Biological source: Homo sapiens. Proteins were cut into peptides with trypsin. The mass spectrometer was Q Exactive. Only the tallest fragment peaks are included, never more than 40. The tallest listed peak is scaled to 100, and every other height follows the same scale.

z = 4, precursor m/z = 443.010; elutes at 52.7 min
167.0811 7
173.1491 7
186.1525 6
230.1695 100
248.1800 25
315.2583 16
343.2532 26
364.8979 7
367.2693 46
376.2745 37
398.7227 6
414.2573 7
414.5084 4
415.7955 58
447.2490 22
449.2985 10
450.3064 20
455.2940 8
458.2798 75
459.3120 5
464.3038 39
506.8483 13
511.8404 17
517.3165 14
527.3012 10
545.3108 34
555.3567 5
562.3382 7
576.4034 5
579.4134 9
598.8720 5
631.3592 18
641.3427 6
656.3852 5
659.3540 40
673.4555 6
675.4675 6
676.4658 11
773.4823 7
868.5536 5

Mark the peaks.
376.27 y1, 367.27 y2^2, 415.80 y3^2, 343.25 b1, 458.28 b2, 545.31 b3, 659.35 b4, 450.31 y4-H3PO4^2, 506.85 y5-H3PO4^2, 527.30 b3-H2O, 641.34 b4-H2O, 315.26 a1, 517.32 a3, 631.36 a4, 230.17 tag ion

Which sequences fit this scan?
* [TMT6plex]-IDSNIS[Phospho]PK[TMT6plex]K[TMT6plex]	99%

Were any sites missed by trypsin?
The enzyme failed to cut after K8, giving a count of 1.

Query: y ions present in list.
y1, y2 and y3.

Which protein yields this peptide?
ESF1 homolog (ESF1, Q9H501), residues 148 to 156.

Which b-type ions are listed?
b1, b2, b3 and b4.